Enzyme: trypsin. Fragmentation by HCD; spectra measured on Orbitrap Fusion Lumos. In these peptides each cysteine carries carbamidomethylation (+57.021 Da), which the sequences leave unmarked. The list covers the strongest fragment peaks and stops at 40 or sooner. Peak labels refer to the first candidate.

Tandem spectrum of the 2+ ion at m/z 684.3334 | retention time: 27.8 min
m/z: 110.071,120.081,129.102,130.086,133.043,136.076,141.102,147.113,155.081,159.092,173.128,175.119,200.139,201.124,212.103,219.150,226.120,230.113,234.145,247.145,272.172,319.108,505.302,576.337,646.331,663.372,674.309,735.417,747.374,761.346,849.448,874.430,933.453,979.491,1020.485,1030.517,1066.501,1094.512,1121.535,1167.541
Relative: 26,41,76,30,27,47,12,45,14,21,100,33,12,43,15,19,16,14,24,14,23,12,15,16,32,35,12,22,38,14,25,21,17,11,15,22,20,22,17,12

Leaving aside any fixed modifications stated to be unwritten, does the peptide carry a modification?
No modification to report.

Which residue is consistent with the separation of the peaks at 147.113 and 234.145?
They sit 87.032 apart, and that matches serine (S) (residue mass 87.032).

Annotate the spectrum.
ion	m/z
y1	147.113
y2	234.145
y5	505.302
y6	576.337
y7	663.372
y8	849.448
y10	1066.501
y11	1167.541
b2	201.124
y1-H2O	129.102
y1-NH3	130.086
a2	173.128
AGT-H2O internal	212.103
AGT internal	230.113
TGC internal	319.108
immonium C(cam)	133.043
immonium W	159.092

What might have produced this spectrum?
  SLTGCWSAGTISK (confidence 99%)